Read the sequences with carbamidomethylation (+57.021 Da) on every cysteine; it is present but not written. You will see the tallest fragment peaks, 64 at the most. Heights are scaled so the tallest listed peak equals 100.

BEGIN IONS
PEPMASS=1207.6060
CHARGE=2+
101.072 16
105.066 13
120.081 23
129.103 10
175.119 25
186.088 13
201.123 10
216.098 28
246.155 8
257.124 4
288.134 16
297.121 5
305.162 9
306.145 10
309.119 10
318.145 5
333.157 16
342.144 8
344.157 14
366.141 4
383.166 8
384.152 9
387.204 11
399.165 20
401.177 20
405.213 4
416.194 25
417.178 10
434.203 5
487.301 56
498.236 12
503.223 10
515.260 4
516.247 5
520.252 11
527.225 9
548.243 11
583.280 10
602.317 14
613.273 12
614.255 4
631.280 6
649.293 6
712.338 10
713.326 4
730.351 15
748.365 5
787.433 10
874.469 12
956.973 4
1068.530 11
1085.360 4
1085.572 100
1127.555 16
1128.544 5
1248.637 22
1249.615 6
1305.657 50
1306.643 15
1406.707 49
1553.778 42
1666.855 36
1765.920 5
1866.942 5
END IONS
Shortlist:
#1 SQQGFTVLFTGYPNSGKDQIAR	almost certain, 99%
PTMs: none
Formula: C107H164N30O34
Calculated mass: 2413.2026 Da
Error: -2.1 ppm
Intensity explained: 73%
Protein match: Sulfate adenylyltransferase (cys-11, Q7SE75)
Position in protein: 393-414
Species: Neurospora crassa
Marked peaks: 175.12 y1, 246.16 y2, 487.30 y4, 602.32 y5, 787.43 y7, 874.47 y8, 1085.57 y10, 1248.64 y11, 1305.66 y12, 1406.71 y13, 1553.78 y14, 1666.86 y15, 1765.92 y16, 1866.94 y17, 216.10 b2, 344.16 b3, 401.18 b4, 548.24 b5, 649.29 b6, 748.37 b7, 1068.53 y10-NH3, 383.17 b4-H2O, 384.15 b4-NH3, 631.28 b6-H2O, 730.35 b7-H2O, 520.25 a5, 186.09 int(QG), 201.12 int(TV), 257.12 int(QQ), 288.13 int(GFT-H2O), 306.15 int(GFT), 318.15 int(GYP), 333.16 int(QGF), 405.21 int(GFTV), 434.20 int(QGFT), 101.07 imm. Q, 120.08 imm. F

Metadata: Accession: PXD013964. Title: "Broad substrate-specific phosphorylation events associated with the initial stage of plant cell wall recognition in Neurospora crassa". The sample analysed here came from Neurospora crassa. Experimental condition: strain: FGSC 2489; genotype: wild type; medium: Vogel's salts, pre-grown on 2% sucrose; treatment: cellobiose; dose: 0.5%; time: 2 minute. Protease used: trypsin. Acquisition instrument: Q Exactive.